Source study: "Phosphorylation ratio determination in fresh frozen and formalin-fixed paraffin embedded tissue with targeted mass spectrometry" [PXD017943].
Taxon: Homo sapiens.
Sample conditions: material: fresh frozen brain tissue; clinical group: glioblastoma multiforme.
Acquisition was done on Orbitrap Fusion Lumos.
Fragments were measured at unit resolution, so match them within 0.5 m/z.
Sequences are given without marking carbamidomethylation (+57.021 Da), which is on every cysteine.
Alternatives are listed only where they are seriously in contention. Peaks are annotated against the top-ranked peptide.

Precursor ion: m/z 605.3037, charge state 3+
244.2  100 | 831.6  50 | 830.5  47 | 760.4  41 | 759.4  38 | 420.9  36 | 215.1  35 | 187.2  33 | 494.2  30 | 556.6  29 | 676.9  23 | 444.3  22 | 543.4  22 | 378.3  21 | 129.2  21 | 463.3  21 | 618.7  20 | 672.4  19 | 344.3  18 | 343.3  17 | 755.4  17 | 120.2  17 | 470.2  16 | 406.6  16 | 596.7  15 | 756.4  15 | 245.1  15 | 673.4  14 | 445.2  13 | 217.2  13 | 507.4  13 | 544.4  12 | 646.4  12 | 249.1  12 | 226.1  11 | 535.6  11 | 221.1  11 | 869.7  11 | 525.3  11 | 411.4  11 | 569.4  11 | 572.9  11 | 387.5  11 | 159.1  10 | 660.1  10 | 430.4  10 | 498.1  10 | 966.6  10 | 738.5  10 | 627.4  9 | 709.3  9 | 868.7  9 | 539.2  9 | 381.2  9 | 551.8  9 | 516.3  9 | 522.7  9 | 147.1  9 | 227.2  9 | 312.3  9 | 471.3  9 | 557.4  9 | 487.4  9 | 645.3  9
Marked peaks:
y1 +K: 147.1
y2 +P: 244.2
y3 +V: 343.3
y4 +T: 444.3
y5 +V: 543.4
y6 +E: 672.4
y7 +S: 759.4
y8 +A: 830.5
b2 +IT: 215.1
b4 +FT: 463.3
y1-18: 129.2
b3-18: 344.3
b6-18: 709.3
b8-98(2+): 387.5
a2: 187.2
y13-98(2+) or b12-18(2+): 627.4
prec-98(3+): 572.9
immonium F: 120.2
Potential peptides:
- ITFTPS[+79.9663]SGIASEVTVPK - tentative
- ITFT[+79.9663]PSSGIASEVTVPK - doubtful
- ITFTPSS[+79.9663]GIASEVTVPK - doubtful
The doubt is over which residue is modified.
Source protein: Tenascin-R (TNR, Q92752)
Location: 718-734
Precursor neutral mass: 1812.889 Da